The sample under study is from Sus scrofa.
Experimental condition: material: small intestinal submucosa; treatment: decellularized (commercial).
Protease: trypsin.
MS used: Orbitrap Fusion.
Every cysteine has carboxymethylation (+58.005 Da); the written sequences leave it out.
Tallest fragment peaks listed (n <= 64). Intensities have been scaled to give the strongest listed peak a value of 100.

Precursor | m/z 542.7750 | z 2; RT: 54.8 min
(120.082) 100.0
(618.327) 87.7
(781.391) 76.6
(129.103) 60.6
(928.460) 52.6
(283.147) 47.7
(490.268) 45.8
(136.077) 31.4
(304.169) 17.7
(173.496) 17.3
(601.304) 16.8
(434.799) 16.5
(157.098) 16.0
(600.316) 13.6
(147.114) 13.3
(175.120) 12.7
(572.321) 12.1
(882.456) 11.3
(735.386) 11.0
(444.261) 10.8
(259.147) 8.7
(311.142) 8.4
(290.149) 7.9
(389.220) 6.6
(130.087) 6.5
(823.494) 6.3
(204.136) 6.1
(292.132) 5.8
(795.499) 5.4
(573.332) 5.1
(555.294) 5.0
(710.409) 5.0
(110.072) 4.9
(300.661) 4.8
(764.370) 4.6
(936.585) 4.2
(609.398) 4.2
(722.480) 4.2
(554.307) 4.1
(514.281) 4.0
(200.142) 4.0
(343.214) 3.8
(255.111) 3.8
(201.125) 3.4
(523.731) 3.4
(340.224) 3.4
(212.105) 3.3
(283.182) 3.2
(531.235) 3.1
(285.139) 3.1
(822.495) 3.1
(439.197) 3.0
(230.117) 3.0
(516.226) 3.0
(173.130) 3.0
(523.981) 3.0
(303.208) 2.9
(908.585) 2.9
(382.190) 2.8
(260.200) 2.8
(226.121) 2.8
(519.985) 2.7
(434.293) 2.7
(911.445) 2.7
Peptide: GVFYQTVS(fo)R
Est. probability: 0.90
PTMs: formylation on S8; Elemental formula: C49H73N13O15; Explained intensity: 74%; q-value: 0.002; Observed mass: 1083.535 Da
Annotated peaks: 120.082 immonium F, 129.103 a_2, 136.077 immonium Y, 157.098 b_2, 173.130 int TV-CO, 175.120 y_1, 201.125 int TV, 212.105 int QT-H2O, 230.117 int QT, 283.147 int FY-CO, 290.149 y_2, 292.132 int YQ, 300.661 y_5-H2O++, 304.169 b_3, 311.142 int FY, 382.190 y_6-H2O++, 389.220 y_3, 490.268 y_4, 600.316 y_5-H2O, 601.304 y_5-NH3, 618.327 y_5, 764.370 y_6-NH3, 781.391 y_6, 928.460 y_7